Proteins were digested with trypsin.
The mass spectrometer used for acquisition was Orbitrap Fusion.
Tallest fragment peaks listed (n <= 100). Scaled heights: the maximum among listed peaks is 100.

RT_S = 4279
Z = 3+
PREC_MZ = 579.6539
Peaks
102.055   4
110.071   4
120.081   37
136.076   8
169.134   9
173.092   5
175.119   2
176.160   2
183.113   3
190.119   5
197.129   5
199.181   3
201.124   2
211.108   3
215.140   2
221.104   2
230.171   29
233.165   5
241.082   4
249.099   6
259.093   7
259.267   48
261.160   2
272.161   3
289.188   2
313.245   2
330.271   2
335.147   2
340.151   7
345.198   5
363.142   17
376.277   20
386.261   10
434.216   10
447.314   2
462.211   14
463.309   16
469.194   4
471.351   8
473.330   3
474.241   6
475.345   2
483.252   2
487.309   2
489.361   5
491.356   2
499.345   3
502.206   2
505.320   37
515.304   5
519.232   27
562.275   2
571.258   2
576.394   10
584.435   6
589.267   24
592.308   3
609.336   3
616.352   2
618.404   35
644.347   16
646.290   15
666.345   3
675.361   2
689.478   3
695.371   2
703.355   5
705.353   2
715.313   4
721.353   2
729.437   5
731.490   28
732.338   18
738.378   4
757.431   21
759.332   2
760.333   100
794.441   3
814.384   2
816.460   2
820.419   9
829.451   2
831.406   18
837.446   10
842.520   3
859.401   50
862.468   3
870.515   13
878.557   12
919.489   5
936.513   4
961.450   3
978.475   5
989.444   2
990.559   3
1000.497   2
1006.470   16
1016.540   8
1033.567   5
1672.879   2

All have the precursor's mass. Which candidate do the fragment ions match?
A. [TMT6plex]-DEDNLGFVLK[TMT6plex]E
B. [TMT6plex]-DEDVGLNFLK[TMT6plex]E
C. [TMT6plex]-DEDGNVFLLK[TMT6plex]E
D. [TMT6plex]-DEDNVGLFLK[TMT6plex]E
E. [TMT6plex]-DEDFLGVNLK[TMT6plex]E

[TMT6plex]-DEDGNVFLLK[TMT6plex]E, option C.

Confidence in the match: secure, 99%
Peak annotations: y_2+ = 505.320, y_3+ = 618.404, y_4+ = 731.490, y_5+ = 878.557, b_1+ = 345.198, b_2+ = 474.241, b_3+ = 589.267, b_4+ = 646.290, b_5+ = 760.333, b_6+ = 859.401, b_7+ = 1006.470, y_2-H2O+ = 487.309, b_3-H2O+ = 571.258, b_7-NH3+ = 989.444, a_5+ = 732.338, a_6+ = 831.406, a_7+ = 978.475, internal-FL-CO = 233.165, internal-FL = 261.160, internal-LK[TMT6plex] = 471.351, internal-LLK[TMT6plex] = 584.435, imm E = 102.055, imm F = 120.081, intact tag = 230.171